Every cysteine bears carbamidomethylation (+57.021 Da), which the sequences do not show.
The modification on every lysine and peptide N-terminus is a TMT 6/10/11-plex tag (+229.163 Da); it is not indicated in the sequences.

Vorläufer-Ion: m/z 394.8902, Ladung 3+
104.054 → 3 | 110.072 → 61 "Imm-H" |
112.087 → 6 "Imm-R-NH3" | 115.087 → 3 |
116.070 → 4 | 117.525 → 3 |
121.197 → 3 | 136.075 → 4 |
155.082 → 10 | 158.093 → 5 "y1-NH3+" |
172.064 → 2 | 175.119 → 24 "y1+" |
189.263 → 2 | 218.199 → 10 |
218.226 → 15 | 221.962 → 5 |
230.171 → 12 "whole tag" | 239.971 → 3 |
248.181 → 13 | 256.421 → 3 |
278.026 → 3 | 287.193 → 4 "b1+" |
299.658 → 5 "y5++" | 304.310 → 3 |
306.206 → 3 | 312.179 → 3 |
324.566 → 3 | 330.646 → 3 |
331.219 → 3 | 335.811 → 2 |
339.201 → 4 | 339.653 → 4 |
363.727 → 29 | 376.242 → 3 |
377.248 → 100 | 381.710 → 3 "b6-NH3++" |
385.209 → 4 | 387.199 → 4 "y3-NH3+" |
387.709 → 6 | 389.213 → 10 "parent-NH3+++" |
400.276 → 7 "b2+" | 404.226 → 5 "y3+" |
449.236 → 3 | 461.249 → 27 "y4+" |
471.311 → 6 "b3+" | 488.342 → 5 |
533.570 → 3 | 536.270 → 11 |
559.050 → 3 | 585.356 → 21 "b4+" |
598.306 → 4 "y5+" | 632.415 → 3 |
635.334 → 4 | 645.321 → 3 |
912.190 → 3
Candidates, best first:
  GLANHGQTR, probability 99%
Modified residues: only the fixed ones
Molecular formula: C46[13C]4H84N17[15N]O15
Monoisotopic mass: 1181.6468 Da
Precursor mass error: +1.7 ppm
Explained intensity: 41%
Bond coverage: 7 of 8
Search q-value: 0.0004
Protein: Metastasis-associated protein MTA1 (Mta1, Q62599)
Measured neutral mass: 1181.649 Da
Order not fixed by the main ion series: Q7-T8

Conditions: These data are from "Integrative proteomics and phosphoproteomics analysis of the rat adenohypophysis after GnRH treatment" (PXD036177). The sample derives from Rattus norvegicus. Recorded for this sample: material: adenohypophysis; multiplexed conditions: negative control and GnRH (gonadorelin) treated. The proteins were cleaved with trypsin. Fragmentation by HCD; spectra measured on Q Exactive HF.